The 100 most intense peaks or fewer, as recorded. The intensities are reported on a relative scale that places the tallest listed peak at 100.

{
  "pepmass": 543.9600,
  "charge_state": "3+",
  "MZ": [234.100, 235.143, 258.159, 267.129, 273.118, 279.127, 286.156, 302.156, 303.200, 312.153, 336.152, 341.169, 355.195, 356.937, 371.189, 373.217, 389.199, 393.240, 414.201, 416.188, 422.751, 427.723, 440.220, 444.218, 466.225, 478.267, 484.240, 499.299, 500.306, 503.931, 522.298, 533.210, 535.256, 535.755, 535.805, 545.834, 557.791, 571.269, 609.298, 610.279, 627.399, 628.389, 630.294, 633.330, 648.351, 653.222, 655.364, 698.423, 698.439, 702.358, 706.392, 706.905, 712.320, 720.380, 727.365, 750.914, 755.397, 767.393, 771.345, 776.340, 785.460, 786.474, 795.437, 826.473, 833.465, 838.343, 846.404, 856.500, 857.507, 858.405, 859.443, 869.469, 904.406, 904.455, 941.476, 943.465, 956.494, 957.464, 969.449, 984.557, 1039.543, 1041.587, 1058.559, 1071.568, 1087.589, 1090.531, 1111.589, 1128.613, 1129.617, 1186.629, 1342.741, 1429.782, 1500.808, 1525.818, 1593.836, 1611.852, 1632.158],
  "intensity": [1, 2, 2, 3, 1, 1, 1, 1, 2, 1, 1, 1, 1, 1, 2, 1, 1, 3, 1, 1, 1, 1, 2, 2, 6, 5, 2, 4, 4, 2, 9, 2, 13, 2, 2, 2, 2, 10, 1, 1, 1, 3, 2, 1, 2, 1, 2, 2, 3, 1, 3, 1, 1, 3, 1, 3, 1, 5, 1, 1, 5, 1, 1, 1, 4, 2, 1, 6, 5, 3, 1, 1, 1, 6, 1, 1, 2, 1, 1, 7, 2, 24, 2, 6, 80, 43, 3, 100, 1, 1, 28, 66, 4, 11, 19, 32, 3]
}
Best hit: EASK[+86.0368]SGQASAKPNLR, 90%
Formula: C67H116N22O25 | Mass error: +6.1 ppm | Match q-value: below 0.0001 | From protein: Peroxisomal bifunctional enzyme (Ehhadh, Q9DBM2) | Observed mass: 1628.858 Da | Order not fixed by the main ion series: P12-R15
Fragment assignments:
499.299 y4
627.399 y5
698.423 y6
785.460 y7
393.240 y7++
856.500 y8
984.557 y9
1041.587 y10
1128.613 y11
1342.741 y12
1429.782 y13
1500.808 y14
750.914 y14++
1111.589 y11-NH3
706.392 y13-H2O++
484.240 b4-H2O
571.269 b5-H2O
414.201 b8-H2O++
273.118 internal SGQ
857.507 y8 isotope
1129.617 y11 isotope

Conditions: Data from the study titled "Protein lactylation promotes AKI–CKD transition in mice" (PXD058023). organism=Mus musculus. Experimental condition: material: kidney. The peptides come from proteins digested with trypsin. MS/MS acquired on timsTOF Pro. Fragments with a clear isotope pattern were recalculated as singly charged ions.